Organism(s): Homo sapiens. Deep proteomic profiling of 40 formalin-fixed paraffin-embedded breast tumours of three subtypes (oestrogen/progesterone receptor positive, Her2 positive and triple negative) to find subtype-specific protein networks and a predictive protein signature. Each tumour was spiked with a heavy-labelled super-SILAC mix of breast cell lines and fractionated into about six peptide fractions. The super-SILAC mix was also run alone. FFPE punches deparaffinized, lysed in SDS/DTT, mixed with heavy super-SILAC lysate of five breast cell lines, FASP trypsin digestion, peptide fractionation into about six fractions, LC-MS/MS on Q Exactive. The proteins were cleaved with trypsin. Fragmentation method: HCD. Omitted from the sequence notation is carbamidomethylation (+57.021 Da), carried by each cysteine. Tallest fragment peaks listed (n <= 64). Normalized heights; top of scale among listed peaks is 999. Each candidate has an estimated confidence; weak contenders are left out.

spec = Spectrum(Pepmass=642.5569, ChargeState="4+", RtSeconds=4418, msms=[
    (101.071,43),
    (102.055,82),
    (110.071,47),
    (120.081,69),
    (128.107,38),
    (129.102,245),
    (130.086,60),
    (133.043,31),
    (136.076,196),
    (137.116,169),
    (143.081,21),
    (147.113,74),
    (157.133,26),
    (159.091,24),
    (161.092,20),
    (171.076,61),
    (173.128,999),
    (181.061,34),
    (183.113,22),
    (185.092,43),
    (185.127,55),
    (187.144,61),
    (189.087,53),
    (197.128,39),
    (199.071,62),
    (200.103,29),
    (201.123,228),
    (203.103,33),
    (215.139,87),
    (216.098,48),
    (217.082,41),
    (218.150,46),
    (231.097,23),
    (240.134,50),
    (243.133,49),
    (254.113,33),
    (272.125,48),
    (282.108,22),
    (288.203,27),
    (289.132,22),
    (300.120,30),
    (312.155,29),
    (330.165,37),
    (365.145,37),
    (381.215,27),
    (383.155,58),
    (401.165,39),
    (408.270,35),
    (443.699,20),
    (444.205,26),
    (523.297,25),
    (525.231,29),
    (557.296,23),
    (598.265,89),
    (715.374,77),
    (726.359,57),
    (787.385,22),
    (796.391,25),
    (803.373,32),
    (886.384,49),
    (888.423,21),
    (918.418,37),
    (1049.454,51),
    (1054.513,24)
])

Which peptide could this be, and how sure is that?
SLESTTLTEKEGEIYCKGCYAK
ID confidence: 0.99
Lower-ranked matches: none close

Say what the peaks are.
Imm-E 102.06, y(1)-H2O 129.10, y(1)-NH3 130.09, Imm-C(cam) 133.04, Imm-Y 136.08, y(1) 147.11, int ST-CO 161.09, int ST-H2O 171.08, a(2) 173.13, b(2)-H2O 183.11, int TT-H2O 185.09, int TL-CO 187.14, int ST 189.09, int TL-H2O 197.13, int ES-H2O 199.07, b(2) 201.12, int TT 203.10, int TL 215.14, int ES 217.08, y(2) 218.15, int TE 231.10, int LE 243.13, int CK 289.13, b(3)-H2O 312.16, b(3) 330.17, y(3) 381.22, y(7)++ 443.70, int EKEG 444.21, y(8)++ 525.23, y(5) 598.27, y(6) 726.36, y(13)++ 803.37, y(7) 886.38, y(15)++ 918.42, y(8) 1049.45

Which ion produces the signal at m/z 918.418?
m/z 918.418 is identified as y(15)++, representing the last 15 residues (TEKEGEIYCKGCYAK), charge 2+.

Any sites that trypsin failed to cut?
2: after K10 and K17.